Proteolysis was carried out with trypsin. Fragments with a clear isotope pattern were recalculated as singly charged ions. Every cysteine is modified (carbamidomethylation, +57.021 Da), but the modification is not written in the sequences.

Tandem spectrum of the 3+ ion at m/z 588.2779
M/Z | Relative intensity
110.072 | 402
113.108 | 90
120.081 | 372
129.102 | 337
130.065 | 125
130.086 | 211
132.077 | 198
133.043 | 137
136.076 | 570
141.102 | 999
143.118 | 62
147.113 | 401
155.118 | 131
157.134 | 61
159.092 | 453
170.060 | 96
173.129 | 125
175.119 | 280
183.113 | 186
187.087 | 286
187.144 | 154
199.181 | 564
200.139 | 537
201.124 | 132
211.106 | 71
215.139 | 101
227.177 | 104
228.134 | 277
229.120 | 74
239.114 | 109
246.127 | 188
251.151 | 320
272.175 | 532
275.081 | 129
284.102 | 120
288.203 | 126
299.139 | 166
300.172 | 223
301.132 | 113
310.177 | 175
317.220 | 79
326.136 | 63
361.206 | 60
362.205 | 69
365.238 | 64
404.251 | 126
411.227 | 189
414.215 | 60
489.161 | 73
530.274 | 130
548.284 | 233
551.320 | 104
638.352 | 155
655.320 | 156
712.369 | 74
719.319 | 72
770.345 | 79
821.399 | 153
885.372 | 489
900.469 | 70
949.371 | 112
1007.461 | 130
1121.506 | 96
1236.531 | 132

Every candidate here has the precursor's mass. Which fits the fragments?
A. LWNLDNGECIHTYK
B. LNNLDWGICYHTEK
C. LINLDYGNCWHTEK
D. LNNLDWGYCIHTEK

Selected: A, LWNLDNGECIHTYK.

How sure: very strong
Peaks accounted for: 136.076 [imm Y], 272.175 [a2], 159.092 [imm W], 110.072 [imm H], 147.113 [y1], 129.102 [y1-H2O], 548.284 [y4], 300.172 [b2], 130.086 [y1-NH3], 411.227 [y3], 310.177 [y2], 821.399 [y6], 133.043 [imm C(cam)], 1236.531 [y10], 1007.461 [y8], 530.274 [y4-H2O], 1121.506 [y9], 414.215 [b3]